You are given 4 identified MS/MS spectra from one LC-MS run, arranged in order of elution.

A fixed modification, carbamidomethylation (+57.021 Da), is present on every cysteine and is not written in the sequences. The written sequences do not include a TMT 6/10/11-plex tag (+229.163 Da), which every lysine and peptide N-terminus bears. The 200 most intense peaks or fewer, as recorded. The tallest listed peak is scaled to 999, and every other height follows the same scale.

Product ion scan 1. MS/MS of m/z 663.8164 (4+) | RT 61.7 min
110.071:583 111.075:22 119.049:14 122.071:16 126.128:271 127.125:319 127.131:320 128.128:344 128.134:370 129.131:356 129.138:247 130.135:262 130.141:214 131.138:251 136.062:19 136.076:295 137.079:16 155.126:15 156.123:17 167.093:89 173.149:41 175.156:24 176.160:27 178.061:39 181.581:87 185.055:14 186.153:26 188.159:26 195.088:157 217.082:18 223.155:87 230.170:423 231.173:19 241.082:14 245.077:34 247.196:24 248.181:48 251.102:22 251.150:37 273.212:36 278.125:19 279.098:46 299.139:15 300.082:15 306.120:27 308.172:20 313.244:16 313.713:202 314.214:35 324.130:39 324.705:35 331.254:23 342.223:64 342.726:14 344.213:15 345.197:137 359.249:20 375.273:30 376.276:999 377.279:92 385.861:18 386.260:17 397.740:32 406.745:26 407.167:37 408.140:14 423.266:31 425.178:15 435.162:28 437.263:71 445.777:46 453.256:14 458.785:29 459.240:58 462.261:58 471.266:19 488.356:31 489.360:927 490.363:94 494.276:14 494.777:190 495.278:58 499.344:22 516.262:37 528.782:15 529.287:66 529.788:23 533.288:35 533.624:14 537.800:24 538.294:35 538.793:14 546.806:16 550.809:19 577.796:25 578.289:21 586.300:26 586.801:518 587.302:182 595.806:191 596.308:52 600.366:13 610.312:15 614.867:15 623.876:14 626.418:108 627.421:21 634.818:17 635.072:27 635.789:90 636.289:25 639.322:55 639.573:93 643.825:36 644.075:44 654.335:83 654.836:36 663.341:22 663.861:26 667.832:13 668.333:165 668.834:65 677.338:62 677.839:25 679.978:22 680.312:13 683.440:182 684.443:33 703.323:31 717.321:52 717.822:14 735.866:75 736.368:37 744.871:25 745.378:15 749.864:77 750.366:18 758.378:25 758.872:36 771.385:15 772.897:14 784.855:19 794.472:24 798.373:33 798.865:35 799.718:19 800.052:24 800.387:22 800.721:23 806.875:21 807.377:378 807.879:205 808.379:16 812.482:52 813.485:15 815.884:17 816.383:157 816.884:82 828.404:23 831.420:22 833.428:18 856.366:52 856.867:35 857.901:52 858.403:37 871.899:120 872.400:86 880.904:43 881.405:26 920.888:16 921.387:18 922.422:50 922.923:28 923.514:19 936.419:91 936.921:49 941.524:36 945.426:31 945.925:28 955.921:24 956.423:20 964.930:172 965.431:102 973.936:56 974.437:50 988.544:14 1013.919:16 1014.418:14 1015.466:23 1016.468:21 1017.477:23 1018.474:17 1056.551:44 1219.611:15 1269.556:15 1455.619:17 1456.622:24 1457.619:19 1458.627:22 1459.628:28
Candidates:
#1 DNGKDS(+79.97)DYYDEEGHIK (prob. 0.99)
Fragment assignments:
y1: 376.276
y2: 489.360
Imm-H: 110.071
b7-H3PO4^2+: 586.801
whole tag: 230.170
b10-H3PO4^2+: 807.377
reporter: 128.134
reporter: 129.131
reporter: 128.128
reporter: 127.131
reporter: 127.125
Imm-Y: 136.076
reporter: 126.128
reporter: 130.135
reporter: 131.138
reporter: 129.138
reporter: 130.141
b10-H3PO4^2+ 13C: 807.879
y3^2+: 313.713
b5^2+: 494.777
b7-H3PO4^2+ 13C: 587.302
y4: 683.440
b13-H3PO4^2+: 964.930
b8-H3PO4^2+: 668.333
int GH: 195.088
b1: 345.197
b11-H3PO4^2+: 871.899
y3: 626.418
b13-H3PO4^2+ 13C: 965.431
y2 13C: 490.363
precursor-H3PO4^4+ 13C: 639.573
y1 13C: 377.279
b12-H3PO4^2+: 936.419
b7^2+: 635.789
int GH-CO: 167.093
int HI-CO: 223.155
b11-H3PO4^2+ 13C: 872.400
b9-H3PO4^2+: 749.864
b4^2+: 437.263
b6-H3PO4^2+: 529.287
b8-H3PO4^2+ 13C: 668.834
y4^2+: 342.223
b2: 459.240
y6-H2O^2+: 462.261
b5^2+ 13C: 495.278
precursor-H3PO4^4+: 639.322
b10^2+: 856.366
y5: 812.482
b8^2+: 717.321
b12-H3PO4^2+ 13C: 936.921
int DY: 279.098
y7: 1056.551
int EGH: 324.130
int HI: 251.150
b3: 516.262
y6: 941.524
y3^2+ 13C: 314.214
b10^2+ 13C: 856.867
int DE: 245.077
y4 13C: 684.443
y5-H2O^2+: 397.740
int EGH-H2O: 306.120
y5^2+: 406.745
b7^2+ 13C: 636.289
y5-H2O: 794.472
b6-H3PO4^2+ 13C: 529.788
Imm-H 13C: 111.075
int DY-CO: 251.102
y3 13C: 627.421
y1-NH3: 359.249
int GHI: 308.172
whole tag 13C: 231.173
y6^2+: 471.266
y6-H2O: 923.514
int DE-CO: 217.082
b9-H3PO4^2+ 13C: 750.366
b11^2+ 13C: 921.387
Imm-Y 13C: 137.079
b10-H3PO4^2+ 13C2: 808.379
b11^2+: 920.888
b13^2+: 1013.919
y7^2+: 528.782
y8: 1219.611
y5 13C: 813.485
y8^2+: 610.312
int YDE: 408.140
b5: 988.544
b8^2+ 13C: 717.822
b13^2+ 13C: 1014.418
y4^2+ 13C: 342.726

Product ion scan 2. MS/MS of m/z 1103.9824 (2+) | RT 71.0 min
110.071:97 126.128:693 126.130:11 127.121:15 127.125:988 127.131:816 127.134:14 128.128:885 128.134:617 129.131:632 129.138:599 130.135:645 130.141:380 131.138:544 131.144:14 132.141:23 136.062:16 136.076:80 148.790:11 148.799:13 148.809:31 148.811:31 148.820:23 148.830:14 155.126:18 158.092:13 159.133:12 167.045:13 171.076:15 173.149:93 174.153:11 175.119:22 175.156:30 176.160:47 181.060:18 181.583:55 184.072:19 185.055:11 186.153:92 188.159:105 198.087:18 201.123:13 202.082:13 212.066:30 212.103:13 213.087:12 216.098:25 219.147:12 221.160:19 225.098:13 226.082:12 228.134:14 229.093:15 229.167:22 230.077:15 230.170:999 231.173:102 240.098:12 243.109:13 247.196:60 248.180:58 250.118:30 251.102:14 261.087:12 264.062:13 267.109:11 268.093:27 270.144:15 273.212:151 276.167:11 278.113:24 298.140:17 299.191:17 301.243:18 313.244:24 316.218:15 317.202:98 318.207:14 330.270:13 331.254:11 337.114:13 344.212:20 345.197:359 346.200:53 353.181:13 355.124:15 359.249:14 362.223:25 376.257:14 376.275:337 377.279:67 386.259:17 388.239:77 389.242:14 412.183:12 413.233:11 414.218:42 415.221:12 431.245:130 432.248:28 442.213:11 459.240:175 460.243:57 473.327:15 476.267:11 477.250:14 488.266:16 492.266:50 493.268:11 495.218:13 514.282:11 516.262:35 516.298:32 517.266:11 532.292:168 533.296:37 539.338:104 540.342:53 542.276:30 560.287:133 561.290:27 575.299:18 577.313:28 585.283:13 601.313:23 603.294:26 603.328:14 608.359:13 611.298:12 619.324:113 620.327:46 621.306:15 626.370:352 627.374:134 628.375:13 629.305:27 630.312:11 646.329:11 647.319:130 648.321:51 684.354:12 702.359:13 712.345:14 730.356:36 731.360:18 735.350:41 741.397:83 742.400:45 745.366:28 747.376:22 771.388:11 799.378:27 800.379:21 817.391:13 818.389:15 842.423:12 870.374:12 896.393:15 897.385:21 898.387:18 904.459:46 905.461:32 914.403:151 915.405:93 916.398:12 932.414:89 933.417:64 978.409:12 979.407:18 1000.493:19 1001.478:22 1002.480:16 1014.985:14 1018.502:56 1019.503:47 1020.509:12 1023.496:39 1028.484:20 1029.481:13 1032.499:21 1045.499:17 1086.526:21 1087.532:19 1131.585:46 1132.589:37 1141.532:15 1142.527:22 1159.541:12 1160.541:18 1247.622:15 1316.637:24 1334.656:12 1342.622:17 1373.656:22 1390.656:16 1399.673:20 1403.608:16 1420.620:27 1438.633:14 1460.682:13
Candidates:
#1 DNTSM(+15.99)S(+79.97)DINYDSYK (prob. 0.95)
Fragment assignments:
whole tag: 230.170
reporter: 127.125
reporter: 128.128
reporter: 127.131
reporter: 126.128
reporter: 130.135
reporter: 129.131
reporter: 128.134
reporter: 129.138
reporter: 131.138
reporter: 130.141
b1: 345.197
y3: 626.370
y1: 376.275
b2: 459.240
a3: 532.292
y3 13C: 627.374
b3: 560.287
b4: 647.319
a2: 431.245
a4: 619.324
y2: 539.338
whole tag 13C: 231.173
a1: 317.202
y4: 741.397
Imm-Y: 136.076
y1 13C: 377.279
b2 13C: 460.243
y6: 1018.502
b1 13C: 346.200
y2 13C: 540.342
b4 13C: 648.321
y6 13C: 1019.503
a4 13C: 620.327
y5: 904.459
y7: 1131.585
y4 13C: 742.400
y7 13C: 1132.589
a3 13C: 533.296
b5-CH4SO: 730.356
y5 13C: 905.461
b3-H2O: 542.276
a2 13C: 432.248
b3 13C: 561.290
b4-H2O: 629.305
reporter 13C: 132.141
y6-NH3: 1001.478
y6-H2O: 1000.493
b5-CH4SO 13C: 731.360
y6-NH3 13C: 1002.480
reporter: 127.121
reporter: 127.134
reporter: 131.144
y1-NH3: 359.249
a1 13C: 318.207
y3-H2O: 608.359
y3 13C2: 628.375
b7-H3PO4: 978.409
y6 13C2: 1020.509
b2-NH3: 442.213
reporter: 126.130
b4-H2O 13C: 630.312

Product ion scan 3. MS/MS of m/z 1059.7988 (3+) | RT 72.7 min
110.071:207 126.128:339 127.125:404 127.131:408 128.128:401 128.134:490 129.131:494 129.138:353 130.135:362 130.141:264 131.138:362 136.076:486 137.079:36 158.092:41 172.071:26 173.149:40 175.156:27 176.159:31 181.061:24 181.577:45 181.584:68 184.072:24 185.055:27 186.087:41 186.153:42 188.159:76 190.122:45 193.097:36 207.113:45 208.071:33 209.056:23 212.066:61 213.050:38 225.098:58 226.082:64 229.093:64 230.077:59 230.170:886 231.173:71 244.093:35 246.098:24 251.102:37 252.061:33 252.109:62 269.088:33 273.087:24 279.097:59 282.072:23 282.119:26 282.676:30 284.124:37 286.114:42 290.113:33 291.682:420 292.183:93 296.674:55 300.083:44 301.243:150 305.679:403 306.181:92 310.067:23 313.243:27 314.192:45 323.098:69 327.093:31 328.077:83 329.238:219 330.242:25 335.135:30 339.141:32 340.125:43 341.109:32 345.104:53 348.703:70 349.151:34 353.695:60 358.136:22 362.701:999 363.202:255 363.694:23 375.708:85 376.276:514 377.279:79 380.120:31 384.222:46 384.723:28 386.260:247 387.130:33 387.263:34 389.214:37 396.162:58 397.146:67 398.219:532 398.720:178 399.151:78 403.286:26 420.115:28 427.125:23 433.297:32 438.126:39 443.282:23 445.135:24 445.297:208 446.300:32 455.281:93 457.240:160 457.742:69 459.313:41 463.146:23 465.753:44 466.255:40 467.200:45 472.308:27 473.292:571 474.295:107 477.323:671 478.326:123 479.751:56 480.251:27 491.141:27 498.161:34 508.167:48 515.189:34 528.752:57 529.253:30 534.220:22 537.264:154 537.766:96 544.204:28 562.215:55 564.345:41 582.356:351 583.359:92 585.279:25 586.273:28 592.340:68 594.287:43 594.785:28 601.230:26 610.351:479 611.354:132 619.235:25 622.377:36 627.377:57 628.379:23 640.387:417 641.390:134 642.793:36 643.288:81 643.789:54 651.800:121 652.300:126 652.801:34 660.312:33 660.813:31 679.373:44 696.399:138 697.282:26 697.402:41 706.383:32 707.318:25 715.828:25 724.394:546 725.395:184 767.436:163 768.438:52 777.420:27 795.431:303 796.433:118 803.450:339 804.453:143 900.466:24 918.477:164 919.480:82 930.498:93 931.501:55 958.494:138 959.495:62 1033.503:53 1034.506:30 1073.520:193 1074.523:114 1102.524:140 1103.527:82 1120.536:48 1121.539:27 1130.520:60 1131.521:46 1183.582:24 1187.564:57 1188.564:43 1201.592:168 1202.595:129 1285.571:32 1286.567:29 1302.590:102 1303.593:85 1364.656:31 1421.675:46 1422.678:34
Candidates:
#1 VGSHNAYDNDQNNGYVS(+79.97)DDYYTK (prob. 0.99)
Fragment assignments:
b5^2+: 362.701
whole tag: 230.170
y2: 477.323
b3: 473.292
b5: 724.394
b6^2+: 398.219
y1: 376.276
reporter: 129.131
reporter: 128.134
Imm-Y: 136.076
b4: 610.351
y3: 640.387
reporter: 127.131
reporter: 127.125
b4^2+: 305.679
reporter: 128.128
reporter: 131.138
reporter: 130.135
reporter: 129.138
a4: 582.356
reporter: 126.128
y4: 803.450
b6: 795.431
reporter: 130.141
b5^2+ 13C: 363.202
b2: 386.260
b1: 329.238
a3: 445.297
Imm-H: 110.071
b8: 1073.520
b5 13C: 725.395
b6^2+ 13C: 398.720
y8-H3PO4: 1201.592
y5: 918.477
a6: 767.436
b8^2+: 537.264
a1: 301.243
y4 13C: 804.453
y7-H3PO4: 1102.524
b7: 958.494
a5: 696.399
y3 13C: 641.390
b4 13C: 611.354
y8-H3PO4 13C: 1202.595
b10^2+ 13C: 652.300
y2 13C: 478.326
b10^2+: 651.800
b6 13C: 796.433
b8 13C: 1074.523
b3 13C: 474.295
b10: 1302.590
b8^2+ 13C: 537.766
a7: 930.498
b3-H2O: 455.281
a4 13C: 583.359
b4^2+ 13C: 306.181
b10 13C: 1303.593
y5 13C: 919.480
y7-H3PO4 13C: 1103.527
b10-NH3^2+: 643.288
y1 13C: 377.279
whole tag 13C: 231.173
b4-H2O: 592.340
int NN: 229.093
int HN: 252.109
b7 13C: 959.495
b5-H2O^2+: 353.695
int YD: 279.097
int DN: 230.077
int SH: 225.098
int GSHN: 396.162
b8-NH3^2+: 528.752
b9: 1187.564
b7^2+: 479.751
b4-H2O^2+: 296.674
a7 13C: 931.501
b10-NH3^2+ 13C: 643.789
int DND: 345.104
y6: 1033.503
a6 13C: 768.438
int YDND: 508.167
y10-H3PO4: 1421.675
b9^2+: 594.287
b9 13C: 1188.564
int NNG: 286.114
int NA: 186.087
a5 13C: 697.402
int NA-CO: 158.092
y2-H2O: 459.313
int YD-CO: 251.102
b6-H2O^2+: 389.214
Imm-Y 13C: 137.079
y3-H2O: 622.377
b10-H2O^2+: 642.793
int DQ: 244.093
y10-H3PO4 13C: 1422.678
int NAY: 349.151
b2 13C: 387.263
b10^2+ 13C2: 652.801
b10-NH3: 1285.571
int SHN: 339.141
b5-H2O: 706.383
a3 13C: 446.300
y9-H3PO4: 1364.656
y6 13C: 1034.506
b8-NH3^2+ 13C: 529.253
int NGY: 335.135
b10-NH3 13C: 1286.567
b9^2+ 13C: 594.785
b7^2+ 13C: 480.251
b6-H2O: 777.420
int GSH: 282.119
int NG: 172.071
b9-H2O^2+: 585.279
b1 13C: 330.242
b11-NH3^2+: 707.318
b11^2+: 715.828
y5-H2O: 900.466
int NDQ: 358.136

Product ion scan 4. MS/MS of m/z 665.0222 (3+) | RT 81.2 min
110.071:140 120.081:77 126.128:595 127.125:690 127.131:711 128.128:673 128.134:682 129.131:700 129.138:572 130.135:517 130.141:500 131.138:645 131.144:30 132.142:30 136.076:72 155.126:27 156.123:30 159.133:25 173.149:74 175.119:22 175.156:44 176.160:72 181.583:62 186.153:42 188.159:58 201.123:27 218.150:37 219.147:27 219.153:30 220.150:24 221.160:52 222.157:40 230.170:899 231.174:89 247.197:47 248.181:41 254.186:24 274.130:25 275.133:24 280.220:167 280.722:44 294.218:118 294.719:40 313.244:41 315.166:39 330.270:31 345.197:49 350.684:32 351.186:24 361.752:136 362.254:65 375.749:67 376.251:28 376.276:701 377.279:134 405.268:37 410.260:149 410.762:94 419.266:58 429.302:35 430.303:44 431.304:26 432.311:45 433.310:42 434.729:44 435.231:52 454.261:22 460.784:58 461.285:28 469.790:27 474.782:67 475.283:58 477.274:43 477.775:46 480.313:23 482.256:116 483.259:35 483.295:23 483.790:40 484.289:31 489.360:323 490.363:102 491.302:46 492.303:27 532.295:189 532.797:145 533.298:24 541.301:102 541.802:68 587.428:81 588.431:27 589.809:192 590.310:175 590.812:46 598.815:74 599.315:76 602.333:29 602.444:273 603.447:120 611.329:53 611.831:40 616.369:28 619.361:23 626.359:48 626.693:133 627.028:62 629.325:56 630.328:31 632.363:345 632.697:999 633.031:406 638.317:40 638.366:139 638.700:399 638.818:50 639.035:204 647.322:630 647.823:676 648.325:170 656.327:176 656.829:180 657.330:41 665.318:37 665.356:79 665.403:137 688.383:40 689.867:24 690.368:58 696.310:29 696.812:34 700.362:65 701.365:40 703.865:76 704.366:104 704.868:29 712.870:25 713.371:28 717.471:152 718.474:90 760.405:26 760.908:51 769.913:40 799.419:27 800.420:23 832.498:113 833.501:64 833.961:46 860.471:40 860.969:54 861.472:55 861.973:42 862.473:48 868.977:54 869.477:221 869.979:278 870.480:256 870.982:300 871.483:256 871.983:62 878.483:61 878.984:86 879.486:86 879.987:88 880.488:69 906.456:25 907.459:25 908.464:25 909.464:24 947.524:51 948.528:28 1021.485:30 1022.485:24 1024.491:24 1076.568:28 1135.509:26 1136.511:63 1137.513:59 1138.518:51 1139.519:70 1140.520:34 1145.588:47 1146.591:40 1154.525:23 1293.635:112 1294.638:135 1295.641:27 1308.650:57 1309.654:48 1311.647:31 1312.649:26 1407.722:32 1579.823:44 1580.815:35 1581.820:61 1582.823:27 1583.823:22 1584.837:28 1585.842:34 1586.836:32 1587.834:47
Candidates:
#1 KYS(+79.97)EDDDIIK (prob. 0.99)
Fragment assignments:
whole tag: 230.170
reporter: 127.131
y1: 376.276
reporter: 129.131
reporter: 127.125
reporter: 128.134
b7-H3PO4^2+ 13C: 647.823
reporter: 128.128
reporter: 131.138
b7-H3PO4^2+: 647.322
reporter: 126.128
reporter: 129.138
reporter: 130.135
reporter: 130.141
precursor-H3PO4^3+: 632.363
y2: 489.360
y3: 602.444
b6-H3PO4^2+: 589.809
b5-H3PO4^2+: 532.295
b6-H3PO4^2+ 13C: 590.310
b7-H3PO4^2+ 13C2: 648.325
y4: 717.471
b3-H3PO4^2+: 410.260
b5-H3PO4^2+ 13C: 532.797
b7-H3PO4 13C: 1294.638
y1 13C: 377.279
y3 13C: 603.447
b1^2+: 294.218
y5: 832.498
b7-H3PO4: 1293.635
b8-H3PO4^2+ 13C: 704.366
y2 13C: 490.363
b3-H3PO4^2+ 13C: 410.762
y4 13C: 718.474
whole tag 13C: 231.174
b1: 587.428
b8-H3PO4^2+: 703.865
Imm-Y: 136.076
b4-H3PO4^2+: 474.782
b2^2+: 375.749
y5 13C: 833.501
b4-H3PO4^2+ 13C: 475.283
y9-H3PO4: 1308.650
y6: 947.524
y9-H3PO4 13C: 1309.654
y8-H3PO4: 1145.588
b6-H3PO4^2+ 13C2: 590.812
y8-H3PO4 13C: 1146.591
b1^2+ 13C: 294.719
b7^2+ 13C: 696.812
reporter 13C: 132.142
reporter: 131.144
b7^2+: 696.310
b8-H3PO4^2+ 13C2: 704.868
y6 13C: 948.528
b2^2+ 13C: 376.251
y7: 1076.568
b7-H3PO4 13C2: 1295.641
b1 13C: 588.431
b9-H3PO4^2+: 760.405
b5-H3PO4^2+ 13C2: 533.298

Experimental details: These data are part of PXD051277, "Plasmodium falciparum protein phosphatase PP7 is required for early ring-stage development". Organism: Plasmodium falciparum 3D7. Sample conditions: strain: 3D7 DiCre PP7-HA:loxP; material: schizonts (saponin-lysed parasite pellet); medium: RPMI 1640 with Albumax II in human erythrocytes; extract: SMOAC phosphopeptide enrichment, basic reversed-phase fractionation; tmt channels: vehicle (DMSO) vs rapamycin-induced PP7 disruption, 5 each; fraction: fraction 4. Protein cleavage by trypsin. Acquired on Orbitrap Eclipse with HCD.